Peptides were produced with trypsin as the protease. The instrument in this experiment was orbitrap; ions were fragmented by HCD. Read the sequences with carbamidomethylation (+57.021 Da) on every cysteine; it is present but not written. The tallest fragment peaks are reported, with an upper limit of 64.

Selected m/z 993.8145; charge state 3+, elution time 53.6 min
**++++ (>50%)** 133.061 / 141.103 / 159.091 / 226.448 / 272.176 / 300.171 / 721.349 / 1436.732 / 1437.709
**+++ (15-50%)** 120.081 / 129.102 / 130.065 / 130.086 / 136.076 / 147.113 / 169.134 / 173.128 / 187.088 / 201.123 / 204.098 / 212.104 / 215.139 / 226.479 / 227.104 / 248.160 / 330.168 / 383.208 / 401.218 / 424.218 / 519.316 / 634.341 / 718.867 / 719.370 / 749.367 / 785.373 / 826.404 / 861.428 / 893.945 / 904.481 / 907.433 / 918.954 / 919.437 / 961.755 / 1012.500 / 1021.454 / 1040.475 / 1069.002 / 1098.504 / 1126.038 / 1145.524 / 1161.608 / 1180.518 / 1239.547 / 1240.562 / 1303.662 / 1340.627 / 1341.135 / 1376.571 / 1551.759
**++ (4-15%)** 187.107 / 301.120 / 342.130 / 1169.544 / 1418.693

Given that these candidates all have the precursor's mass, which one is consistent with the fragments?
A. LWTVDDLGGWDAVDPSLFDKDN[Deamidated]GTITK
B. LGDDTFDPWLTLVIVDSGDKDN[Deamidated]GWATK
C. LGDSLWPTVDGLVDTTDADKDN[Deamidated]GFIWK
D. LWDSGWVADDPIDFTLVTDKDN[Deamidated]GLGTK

The answer is A, LWTVDDLGGWDAVDPSLFDKDN[Deamidated]GTITK. In terms of matched b and y ions, the counts are 15 for A, 2 for B, 1 for C and 4 for D.

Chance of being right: 98%
Annotated peaks: y1 147.113; y2 248.160; y5 519.316; y6 634.341; y7 749.367; y13 1436.732; y13²⁺ 718.867; y14 1551.759; y16²⁺ 861.428; y17²⁺ 918.954; y20²⁺ 1069.002; y23²⁺ 1240.562; y25²⁺ 1340.627; b2 300.171; b3 401.218; y1-H2O 129.102; y1-NH3 130.086; y13-H2O 1418.693; b3-H2O 383.208; a2 272.176; TV-CO internal 173.128; TV internal 201.123; TI internal 215.139; imm(F) 120.081; imm(W) 159.091; y13²⁺ iso1 719.370; y25²⁺ iso1 1341.135